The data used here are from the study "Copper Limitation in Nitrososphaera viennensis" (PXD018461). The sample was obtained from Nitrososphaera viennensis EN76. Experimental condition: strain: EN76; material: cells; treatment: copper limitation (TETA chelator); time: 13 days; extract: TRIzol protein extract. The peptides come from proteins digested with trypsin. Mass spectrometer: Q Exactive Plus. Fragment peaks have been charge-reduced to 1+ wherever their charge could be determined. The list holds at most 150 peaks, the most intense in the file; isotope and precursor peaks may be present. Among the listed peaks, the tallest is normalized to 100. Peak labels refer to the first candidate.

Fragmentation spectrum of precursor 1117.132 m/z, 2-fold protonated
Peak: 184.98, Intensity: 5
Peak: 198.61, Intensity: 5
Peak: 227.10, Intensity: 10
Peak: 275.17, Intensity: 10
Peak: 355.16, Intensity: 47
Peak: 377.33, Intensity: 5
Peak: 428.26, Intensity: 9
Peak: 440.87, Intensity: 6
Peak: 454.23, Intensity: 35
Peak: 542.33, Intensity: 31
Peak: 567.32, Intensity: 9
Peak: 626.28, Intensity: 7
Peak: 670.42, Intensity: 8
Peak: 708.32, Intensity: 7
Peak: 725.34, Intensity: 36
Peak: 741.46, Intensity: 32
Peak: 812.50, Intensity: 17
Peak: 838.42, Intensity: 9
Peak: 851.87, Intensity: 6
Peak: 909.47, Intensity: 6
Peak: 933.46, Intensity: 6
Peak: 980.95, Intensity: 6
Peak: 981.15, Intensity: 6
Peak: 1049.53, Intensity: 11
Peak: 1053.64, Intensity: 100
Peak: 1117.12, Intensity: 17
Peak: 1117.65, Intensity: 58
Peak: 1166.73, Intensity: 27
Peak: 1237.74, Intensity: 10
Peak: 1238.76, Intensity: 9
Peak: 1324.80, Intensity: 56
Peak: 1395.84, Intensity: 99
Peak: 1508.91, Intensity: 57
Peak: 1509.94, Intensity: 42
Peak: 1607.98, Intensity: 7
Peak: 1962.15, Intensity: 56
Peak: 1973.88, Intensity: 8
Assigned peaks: 275.17 [y3+ +AGK], 542.33 [y6+ +GPL], 670.42 [y7+ +K], 741.46 [y8+ +A], 812.50 [y9+ +A], 1053.64 [y12+ +GAL], 1166.73 [y13+ +I], 1324.80 [y15+ +SA], 1395.84 [y16+ +A], 1508.91 [y17+ +L], 1607.98 [y18+ +V], 1962.15 [y21+ +PEQ], 626.28 [b6+], 725.34 [b7+ +V], 838.42 [b8+ +L], 909.47 [b9+ +A], 708.32 [b7-NH3+], 1049.53 [b11-H2O+], 227.10 [internal-EP], 355.16 [internal-PEQ], 454.23 [internal-PEQV], 567.32 [internal-PEQVL]
Peptide call: AAEPEQVLASAIGALAAKGPLAGK
Chance of being right: 99%
Mods: none
Chemical formula: C99H169N27O31
Calculated monoisotopic mass: 2232.2478 Da
Share of listed intensity explained: 77%
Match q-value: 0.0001
Protein match: Coenzyme A biosynthesis bifunctional protein CoaBC (coaBC, A0A060HIT2)
Organism: Nitrososphaera viennensis
Measured neutral mass: 2232.249 Da